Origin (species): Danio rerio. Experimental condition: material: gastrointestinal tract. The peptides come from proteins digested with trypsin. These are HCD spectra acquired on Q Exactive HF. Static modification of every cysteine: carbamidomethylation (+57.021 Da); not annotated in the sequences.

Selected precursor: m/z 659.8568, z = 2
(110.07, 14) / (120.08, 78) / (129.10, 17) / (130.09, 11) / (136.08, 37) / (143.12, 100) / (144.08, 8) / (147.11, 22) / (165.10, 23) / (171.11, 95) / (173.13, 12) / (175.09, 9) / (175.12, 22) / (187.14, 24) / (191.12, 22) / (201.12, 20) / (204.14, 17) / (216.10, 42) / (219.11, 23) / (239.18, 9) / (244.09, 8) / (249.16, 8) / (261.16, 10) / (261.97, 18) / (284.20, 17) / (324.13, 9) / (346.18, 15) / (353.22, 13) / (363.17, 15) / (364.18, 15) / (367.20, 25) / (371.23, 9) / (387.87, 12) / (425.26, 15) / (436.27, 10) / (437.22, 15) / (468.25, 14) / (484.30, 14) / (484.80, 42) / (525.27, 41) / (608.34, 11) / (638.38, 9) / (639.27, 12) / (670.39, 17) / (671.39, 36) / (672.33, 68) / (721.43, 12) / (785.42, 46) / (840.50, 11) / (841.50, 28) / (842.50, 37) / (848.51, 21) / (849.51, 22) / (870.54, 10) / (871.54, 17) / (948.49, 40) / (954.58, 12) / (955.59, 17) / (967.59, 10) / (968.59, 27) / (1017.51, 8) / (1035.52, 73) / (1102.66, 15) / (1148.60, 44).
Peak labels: immonium F (120.08); y1-H2O (129.10); y1-NH3 (130.09); immonium Y (136.08); a2 (143.12); y1 (147.11); b2 (171.11); internal LS-CO (173.13); internal LS (201.12); y2 (204.14); internal IF (261.16); b3 (284.20); b4-H2O (353.22); y3 (367.20); b4 (371.23); y4 (468.25); y5 (525.27); y7 (785.42); y8 (948.49); y9-H2O (1017.51); y9 (1035.52); y10 (1148.60)
Suggested sequence: AVLSYIFGTYGK
Certainty: 99%
Theoretical neutral mass: 1317.6969 Da
Intensity explained: 49%
Bonds covered: 9 of 11
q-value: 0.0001
Protein: All-trans-retinol 13,14-reductase (retsat, Q5BLE8)
Position in protein: 252-263
Neutral mass: 1317.699 Da